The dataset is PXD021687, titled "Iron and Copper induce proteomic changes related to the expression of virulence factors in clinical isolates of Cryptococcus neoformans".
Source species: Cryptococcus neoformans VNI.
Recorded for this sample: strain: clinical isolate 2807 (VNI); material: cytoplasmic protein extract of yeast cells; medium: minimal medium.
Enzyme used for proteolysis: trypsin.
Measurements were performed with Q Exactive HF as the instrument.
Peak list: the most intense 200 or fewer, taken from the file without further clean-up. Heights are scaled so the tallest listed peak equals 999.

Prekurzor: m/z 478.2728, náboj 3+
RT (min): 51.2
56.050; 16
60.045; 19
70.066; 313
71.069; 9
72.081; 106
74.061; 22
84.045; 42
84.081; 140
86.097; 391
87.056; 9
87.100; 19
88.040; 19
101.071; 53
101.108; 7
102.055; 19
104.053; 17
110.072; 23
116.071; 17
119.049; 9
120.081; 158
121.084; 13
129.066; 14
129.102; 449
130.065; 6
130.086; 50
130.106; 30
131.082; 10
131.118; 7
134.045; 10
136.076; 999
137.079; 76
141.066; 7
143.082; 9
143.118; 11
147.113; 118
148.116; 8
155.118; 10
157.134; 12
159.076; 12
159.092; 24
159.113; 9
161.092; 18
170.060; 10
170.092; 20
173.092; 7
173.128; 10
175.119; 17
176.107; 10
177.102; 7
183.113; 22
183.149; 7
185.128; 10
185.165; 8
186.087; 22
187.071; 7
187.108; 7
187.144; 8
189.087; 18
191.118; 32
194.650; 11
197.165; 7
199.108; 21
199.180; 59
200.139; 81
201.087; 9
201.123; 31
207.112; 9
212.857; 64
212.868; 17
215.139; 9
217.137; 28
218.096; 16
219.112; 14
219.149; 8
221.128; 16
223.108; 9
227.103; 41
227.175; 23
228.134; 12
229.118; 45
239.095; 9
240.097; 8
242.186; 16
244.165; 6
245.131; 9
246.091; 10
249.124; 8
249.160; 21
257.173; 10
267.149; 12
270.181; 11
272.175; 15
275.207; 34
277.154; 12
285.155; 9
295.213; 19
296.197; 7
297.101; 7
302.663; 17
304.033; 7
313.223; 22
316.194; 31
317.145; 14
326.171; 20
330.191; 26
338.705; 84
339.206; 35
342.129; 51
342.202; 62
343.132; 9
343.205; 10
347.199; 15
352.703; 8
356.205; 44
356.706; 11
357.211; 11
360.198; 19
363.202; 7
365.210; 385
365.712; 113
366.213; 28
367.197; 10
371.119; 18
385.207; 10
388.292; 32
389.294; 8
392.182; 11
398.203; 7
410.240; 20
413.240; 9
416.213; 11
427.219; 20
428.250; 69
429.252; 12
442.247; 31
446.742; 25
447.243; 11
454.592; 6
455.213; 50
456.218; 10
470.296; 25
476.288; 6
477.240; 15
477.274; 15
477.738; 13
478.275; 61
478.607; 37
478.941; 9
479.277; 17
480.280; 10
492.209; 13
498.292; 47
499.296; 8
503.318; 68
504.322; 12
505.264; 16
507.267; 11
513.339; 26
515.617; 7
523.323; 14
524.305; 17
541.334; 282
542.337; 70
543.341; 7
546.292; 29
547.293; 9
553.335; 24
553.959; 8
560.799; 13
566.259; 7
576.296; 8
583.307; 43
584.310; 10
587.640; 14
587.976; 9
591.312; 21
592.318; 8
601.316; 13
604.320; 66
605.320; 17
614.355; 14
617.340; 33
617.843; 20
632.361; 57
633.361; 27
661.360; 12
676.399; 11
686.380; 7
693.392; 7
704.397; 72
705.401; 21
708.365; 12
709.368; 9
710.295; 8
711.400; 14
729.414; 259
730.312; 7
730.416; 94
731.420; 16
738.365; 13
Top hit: AKLDLYPEDLKK, 99%
Mods: none
Calculated monoisotopic mass: 1431.7973 Da
Error: -0.5 ppm
Source protein: Glutathione S-transferase omega-like 2 (CNAG_01893, J9VZJ8)
Residues the ladder does not order: none
Assigned peaks: y1 147.11 | y1^2+ 74.06 | y2 275.21 | y3 388.29 | y3^2+ 194.65 | y4 503.32 | y5 632.36 | y6 729.41 | y6^2+ 365.21 | y7^2+ 446.74 | y9^2+ 560.80 | y10^2+ 617.34 | y11^3+ 454.59 | b2 200.14 | b3 313.22 | b4 428.25 | b5 541.33 | b6 704.40 | b6^2+ 352.70 | y1-H2O 129.10 | y1-NH3 130.09 | y5-H2O 614.36 | y6-H2O 711.40 | y6-H2O^2+ 356.21 | b2-NH3 183.11 | b3-H2O 295.21 | b3-NH3 296.20 | b4-H2O 410.24 | b5-H2O 523.32 | b5-NH3 524.31 | b6-H2O 686.38 | a5 513.34 | a6 676.40 | prec^3+ 478.28 | int. PE-CO 199.11 | int. LD-CO 201.12 | int. PE 227.10 | int. LD 229.12 | int. KL 242.19 | int. LY-CO 249.16 | int. LY 277.15 | int. PED 342.13 | int. LDL 342.20 | int. KLD 357.21 | int. DLY 392.18 | int. PEDL 455.21 | int. KLDL 470.30 | int. LDLY 505.26 | int. PEDLK 583.31 | imm P 70.07 | imm E-H2O 84.05 | imm K-NH3 84.08 | imm L/I 86.10 | imm D 88.04 | imm K 101.11 | imm E 102.06 | imm Y 136.08 | imm P 13C 71.07 | imm L/I 13C 87.10 | y1-H2O 13C 130.11 | imm Y 13C 137.08 | y1 13C 148.12 | int. PED 13C 343.13 | int. LDL 13C 343.21 | y6-H2O^2+ 13C 356.71 | y6^2+ 13C 365.71 | y6^2+ 13C2 366.21 | y3 13C 389.29 | b4 13C 429.25 | y7^2+ 13C 447.24 | int. PEDL 13C 456.22 | prec^3+ 13C 478.61 | prec^3+ 13C2 478.94 | y4 13C 504.32 | b5 13C 542.34 | b5 13C2 543.34 | int. PEDLK 13C 584.31 | y10^2+ 13C 617.84 | y5 13C 633.36 | b6 13C 705.40 | y6 13C 730.42 | y6 13C2 731.42